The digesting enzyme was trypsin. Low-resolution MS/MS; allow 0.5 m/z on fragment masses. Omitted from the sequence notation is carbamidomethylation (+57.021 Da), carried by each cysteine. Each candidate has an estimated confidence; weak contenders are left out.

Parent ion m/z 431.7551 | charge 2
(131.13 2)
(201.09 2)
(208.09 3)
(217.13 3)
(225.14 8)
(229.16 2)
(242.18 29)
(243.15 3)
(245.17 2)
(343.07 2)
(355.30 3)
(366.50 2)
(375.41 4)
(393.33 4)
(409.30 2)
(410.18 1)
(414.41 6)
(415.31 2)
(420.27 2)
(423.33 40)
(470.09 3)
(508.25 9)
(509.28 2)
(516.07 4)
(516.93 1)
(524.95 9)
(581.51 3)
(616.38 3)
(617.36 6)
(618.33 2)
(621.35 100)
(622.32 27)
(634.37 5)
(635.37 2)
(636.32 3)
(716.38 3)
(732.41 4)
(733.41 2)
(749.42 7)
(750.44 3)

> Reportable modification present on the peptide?
No, none.

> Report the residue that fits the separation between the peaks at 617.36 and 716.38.
Between the peaks lies a gap of 99.02, matching valine (V), for which the residue mass is 99.07.

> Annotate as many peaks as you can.
393.33 y3 | 508.25 y4 | 621.35 y5 | 749.42 y6 | 242.18 b2 | 355.30 b3 | 617.36 b5 | 716.38 b6 | 732.41 y6-NH3 | 225.14 b2-NH3 | 509.28 y4 iso1 | 618.33 b5 iso1 | 622.32 y5 iso1 | 733.41 y6-NH3 iso1 | 750.44 y6 iso1

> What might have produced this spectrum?
LQLDFVK
Chance of being right: 99%

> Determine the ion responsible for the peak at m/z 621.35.
m/z 621.35: y5, the last 5 residues (LDFVK), charge 1+.